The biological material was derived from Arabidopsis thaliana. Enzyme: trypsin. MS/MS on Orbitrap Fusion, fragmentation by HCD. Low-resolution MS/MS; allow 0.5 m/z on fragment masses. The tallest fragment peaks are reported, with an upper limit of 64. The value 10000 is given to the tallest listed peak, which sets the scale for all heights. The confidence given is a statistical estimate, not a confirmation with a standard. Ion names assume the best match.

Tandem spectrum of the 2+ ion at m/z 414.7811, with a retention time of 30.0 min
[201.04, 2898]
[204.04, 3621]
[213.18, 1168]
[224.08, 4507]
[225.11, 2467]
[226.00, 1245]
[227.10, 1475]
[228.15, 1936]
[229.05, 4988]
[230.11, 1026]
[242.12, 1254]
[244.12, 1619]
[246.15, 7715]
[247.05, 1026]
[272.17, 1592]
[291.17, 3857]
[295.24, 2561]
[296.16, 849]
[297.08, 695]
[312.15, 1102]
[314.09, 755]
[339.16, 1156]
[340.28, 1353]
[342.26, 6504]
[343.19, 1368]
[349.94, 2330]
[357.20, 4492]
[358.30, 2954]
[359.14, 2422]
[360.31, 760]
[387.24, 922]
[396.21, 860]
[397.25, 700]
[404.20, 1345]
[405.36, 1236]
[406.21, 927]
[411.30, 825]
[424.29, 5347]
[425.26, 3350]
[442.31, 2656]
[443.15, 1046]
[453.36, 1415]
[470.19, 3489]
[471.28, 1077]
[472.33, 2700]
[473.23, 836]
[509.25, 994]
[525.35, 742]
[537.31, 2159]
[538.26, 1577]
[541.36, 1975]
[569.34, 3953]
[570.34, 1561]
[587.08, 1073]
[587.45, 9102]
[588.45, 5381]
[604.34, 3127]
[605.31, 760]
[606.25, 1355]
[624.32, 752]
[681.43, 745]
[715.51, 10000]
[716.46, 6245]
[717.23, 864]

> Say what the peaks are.
715.51: y6 | 587.45: y5 | 246.15: y2 | 224.08: b2-H2O | 357.20: b3 | 470.19: b4 | 472.33: y4 | 228.15: y2-H2O | 340.28: b3-NH3 | 242.12: b2 | 339.16: b3-H2O | 471.28: b4 isotope | 473.23: y4 isotope

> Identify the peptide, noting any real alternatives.
IKDIIVK
How sure: good